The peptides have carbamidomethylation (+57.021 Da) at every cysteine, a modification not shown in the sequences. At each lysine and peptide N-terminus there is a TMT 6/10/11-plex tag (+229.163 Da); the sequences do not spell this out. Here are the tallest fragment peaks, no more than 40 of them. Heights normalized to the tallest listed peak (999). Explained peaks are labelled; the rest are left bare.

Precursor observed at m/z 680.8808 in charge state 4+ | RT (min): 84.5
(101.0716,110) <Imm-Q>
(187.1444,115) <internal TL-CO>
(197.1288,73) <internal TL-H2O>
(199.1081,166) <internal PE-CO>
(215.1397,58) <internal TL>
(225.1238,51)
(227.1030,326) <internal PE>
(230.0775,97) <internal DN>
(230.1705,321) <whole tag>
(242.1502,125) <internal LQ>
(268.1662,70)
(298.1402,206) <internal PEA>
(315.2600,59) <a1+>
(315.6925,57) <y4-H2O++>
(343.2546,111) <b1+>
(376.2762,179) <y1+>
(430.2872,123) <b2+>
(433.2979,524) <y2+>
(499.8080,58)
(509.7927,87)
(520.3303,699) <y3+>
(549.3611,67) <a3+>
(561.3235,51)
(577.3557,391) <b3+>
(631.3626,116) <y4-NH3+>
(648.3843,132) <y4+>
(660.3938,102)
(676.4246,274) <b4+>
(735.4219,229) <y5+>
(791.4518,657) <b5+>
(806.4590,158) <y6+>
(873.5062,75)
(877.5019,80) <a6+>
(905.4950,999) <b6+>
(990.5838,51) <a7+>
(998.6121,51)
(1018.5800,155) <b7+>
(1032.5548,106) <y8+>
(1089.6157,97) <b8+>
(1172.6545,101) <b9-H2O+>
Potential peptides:
1. ISFVDNIATLQLGSPEASQSGK [99%]
Formula: C114[13C]8H200N28[15N]2O39 | Calculated mass: 2719.4798 Da | Share of listed intensity explained: 93% | Organism: Mus musculus | Neutral mass: 2719.494 Da | Stretches of unproven order: T9-S14, P15-E16
Probable co-eluting peptide: SPFVVNVAPPLDLSK, 3+, precursor 681.08. Ions: 561.3235 -> b3+, 660.3938 -> b4+, 873.5062 -> b6+, 998.6121 -> y7+

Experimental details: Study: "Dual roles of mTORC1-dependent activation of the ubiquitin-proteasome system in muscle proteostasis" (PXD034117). Sampled organism(s): Mus musculus. Experimental condition: material: skeletal muscle. Enzyme: trypsin. Measured on Q Exactive HF.